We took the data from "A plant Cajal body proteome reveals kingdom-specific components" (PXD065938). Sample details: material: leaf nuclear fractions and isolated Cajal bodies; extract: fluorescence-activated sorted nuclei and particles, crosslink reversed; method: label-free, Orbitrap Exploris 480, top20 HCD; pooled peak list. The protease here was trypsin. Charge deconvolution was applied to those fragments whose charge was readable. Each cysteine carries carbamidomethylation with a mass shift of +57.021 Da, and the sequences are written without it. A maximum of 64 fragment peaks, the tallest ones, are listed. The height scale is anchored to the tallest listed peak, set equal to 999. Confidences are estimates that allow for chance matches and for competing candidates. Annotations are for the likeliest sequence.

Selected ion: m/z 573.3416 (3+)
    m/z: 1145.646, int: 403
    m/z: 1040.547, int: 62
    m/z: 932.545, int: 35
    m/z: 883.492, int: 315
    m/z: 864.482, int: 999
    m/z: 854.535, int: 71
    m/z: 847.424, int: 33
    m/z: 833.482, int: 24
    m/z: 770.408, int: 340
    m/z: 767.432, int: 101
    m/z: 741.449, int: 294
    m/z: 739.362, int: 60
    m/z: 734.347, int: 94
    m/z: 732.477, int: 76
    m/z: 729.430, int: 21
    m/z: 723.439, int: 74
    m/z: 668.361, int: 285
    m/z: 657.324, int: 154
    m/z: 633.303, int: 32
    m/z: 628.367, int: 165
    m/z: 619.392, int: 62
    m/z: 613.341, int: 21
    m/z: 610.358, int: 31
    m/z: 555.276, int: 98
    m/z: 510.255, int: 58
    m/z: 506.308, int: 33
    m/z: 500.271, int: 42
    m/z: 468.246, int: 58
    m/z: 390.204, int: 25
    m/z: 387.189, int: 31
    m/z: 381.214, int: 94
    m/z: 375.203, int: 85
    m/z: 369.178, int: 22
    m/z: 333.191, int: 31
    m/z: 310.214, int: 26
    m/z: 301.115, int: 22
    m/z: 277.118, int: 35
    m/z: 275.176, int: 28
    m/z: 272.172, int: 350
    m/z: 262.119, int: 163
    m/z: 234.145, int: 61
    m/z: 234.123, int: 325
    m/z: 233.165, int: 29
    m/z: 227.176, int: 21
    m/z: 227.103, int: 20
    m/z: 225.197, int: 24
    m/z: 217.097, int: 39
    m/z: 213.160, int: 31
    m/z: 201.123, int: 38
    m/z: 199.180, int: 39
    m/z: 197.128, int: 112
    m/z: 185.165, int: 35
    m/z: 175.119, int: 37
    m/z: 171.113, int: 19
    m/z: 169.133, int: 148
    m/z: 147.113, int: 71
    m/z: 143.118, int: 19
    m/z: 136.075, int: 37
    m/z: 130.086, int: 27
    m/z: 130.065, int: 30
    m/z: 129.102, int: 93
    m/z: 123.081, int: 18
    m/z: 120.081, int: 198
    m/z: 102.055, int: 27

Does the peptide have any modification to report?
None to report.

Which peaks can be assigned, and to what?
147.113 y1, 234.145 y2, 381.214 y3, 468.246 y4, 555.276 y5, 668.361 y6, 767.432 y7, 864.482 y8, 628.367 b6, 741.449 b7, 854.535 b8, 129.102 y1-H2O, 130.086 y1-NH3, 610.358 b6-H2O, 723.439 b7-H2O, 169.133 int. PV-CO, 185.165 int. VL-CO, 197.128 int. PV, 199.180 int. LI-CO, 201.123 int. TV, 213.160 int. VL, 227.176 int. LI, 310.214 int. IPV, 387.189 int. DATV, 120.081 F immonium

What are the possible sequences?
LKDATVLIPVLSSFSK (confident, 99%)

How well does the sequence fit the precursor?
By calculation the m/z is 573.3415, which means an error of +0.2 ppm.

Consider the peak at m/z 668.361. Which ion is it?
The m/z 668.361 peak is y6, meaning the last 6 residues (LSSFSK), charge 1+.

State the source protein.
Symplekin (LOC104226802, A0A1U7WSG5, Nicotiana sylvestris), residues 1092 to 1107; the same sequence is also encoded elsewhere (other genes: 2).

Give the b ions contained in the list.
b6, b7 and b8.